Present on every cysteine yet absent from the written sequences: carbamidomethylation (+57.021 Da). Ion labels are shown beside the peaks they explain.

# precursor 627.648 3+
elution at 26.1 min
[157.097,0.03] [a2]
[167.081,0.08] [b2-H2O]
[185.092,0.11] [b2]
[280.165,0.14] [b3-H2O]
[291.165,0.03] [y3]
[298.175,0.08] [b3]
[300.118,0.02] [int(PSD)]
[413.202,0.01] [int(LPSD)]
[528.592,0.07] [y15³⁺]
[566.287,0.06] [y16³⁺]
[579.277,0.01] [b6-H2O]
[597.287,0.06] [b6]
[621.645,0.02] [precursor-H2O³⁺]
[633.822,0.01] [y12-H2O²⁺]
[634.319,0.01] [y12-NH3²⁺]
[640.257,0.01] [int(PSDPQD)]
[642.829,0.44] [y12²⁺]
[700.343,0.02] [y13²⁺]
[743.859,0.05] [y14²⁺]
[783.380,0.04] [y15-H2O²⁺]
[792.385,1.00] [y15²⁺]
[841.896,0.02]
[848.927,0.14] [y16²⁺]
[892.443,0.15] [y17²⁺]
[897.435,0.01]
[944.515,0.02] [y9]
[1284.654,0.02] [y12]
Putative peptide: PSLPSDPQDRPGTLEGSK [fairly confident]
Modified residues: none; Molecular formula: C79H129N23O30; Theoretical neutral mass: 1879.9276 Da; Intensity explained: 99%; Precursor neutral mass: 1879.922 Da; Stretches of unproven order: P7-D9, R10-E15, G16-K18

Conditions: Conditions of this sample: run type: standard. Fragmentation | HCD. The peptides are synthetic standards.